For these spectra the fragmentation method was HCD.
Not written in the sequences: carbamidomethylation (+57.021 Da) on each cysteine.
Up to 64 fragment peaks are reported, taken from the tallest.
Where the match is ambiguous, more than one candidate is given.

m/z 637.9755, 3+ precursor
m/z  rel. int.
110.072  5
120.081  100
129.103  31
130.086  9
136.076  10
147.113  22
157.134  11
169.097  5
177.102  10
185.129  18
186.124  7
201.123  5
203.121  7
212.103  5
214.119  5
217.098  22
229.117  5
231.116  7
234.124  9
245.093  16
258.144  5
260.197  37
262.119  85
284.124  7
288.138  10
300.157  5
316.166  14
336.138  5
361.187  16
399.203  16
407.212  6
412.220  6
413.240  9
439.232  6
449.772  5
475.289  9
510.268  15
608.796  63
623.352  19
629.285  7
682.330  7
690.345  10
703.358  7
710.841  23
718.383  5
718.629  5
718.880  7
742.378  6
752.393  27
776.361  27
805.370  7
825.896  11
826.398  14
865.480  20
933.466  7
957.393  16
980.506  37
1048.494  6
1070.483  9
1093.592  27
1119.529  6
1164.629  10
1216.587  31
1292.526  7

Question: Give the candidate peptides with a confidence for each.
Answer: FNVMGFPADKDWEDIK
Confidence in the match: 0.90

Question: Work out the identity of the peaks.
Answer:
imm(F) 120.08
y_1-H2O+ 129.10
y_1-NH3+ 130.09
y_1+ 147.11
int. PA 169.10
int. NV-CO 186.12
int. DI-CO 201.12
int. VM-CO 203.12
int. NV 214.12
int. DI 229.12
int. VM 231.12
a_2+ 234.12
b_2-NH3+ 245.09
y_2+ 260.20
b_2+ 262.12
int. PAD 284.12
int. VMG 288.14
int. FPA 316.17
int. MGF 336.14
b_3+ 361.19
int. PADK 412.22
y_10++ 608.80
y_11++ 682.33
y_5+ 690.35
y_12++ 710.84
y_13++ 776.36
y_6+ 805.37
y_14++ 825.90
y_14++ isotope 826.40
y_7+ 933.47
y_8+ 1048.49
y_9+ 1119.53
y_10+ 1216.59